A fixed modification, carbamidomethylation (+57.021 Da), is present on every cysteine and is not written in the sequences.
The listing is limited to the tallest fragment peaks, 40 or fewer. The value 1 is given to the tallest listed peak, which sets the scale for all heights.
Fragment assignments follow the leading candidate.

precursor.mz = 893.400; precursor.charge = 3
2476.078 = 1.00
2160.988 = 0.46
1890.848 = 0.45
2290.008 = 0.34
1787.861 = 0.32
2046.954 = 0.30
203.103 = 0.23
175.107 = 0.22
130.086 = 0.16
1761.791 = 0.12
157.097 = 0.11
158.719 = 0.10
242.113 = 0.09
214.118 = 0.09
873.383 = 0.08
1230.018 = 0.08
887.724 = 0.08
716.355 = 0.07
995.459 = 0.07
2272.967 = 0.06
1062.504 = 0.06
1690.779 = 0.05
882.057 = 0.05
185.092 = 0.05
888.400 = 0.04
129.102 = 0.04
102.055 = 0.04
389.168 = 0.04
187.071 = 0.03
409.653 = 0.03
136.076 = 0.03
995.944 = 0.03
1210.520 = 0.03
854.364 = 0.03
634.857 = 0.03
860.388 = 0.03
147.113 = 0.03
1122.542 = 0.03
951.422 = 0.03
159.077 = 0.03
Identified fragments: 147.113 (y1 +K), 2160.988 (y17), 2290.008 (y18 +E), 2476.078 (y20 +AD), 203.103 (b2 +TT), 389.168 (b4 +AD), 129.102 (y1-18), 130.086 (y1-17), 2272.967 (y18-17), 1230.018 (y20-17^2), 185.092 (b2-18), 175.107 (a2), 887.724 (parent-17^3), 159.077 (internal AD-28), 187.071 (internal AD), 102.055 (imm E), 136.076 (imm Y)
Rank 1: TTADEWGENYFLIGPYFEHNM[Oxidation]K
P(correct): 60%
Observed mass: 2677.178 Da

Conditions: The origin of the sample is Homo sapiens. Sample details: strain: HCT116; material: cells; treatment: DSP crosslinking; extract: immunoprecipitation, on-bead tryptic digest. Proteolysis was carried out with trypsin. The experiment used Q Exactive Plus as its mass spectrometer. The peak lists were processed by MaxQuant, which moves fragments of known charge to their 1+ m/z.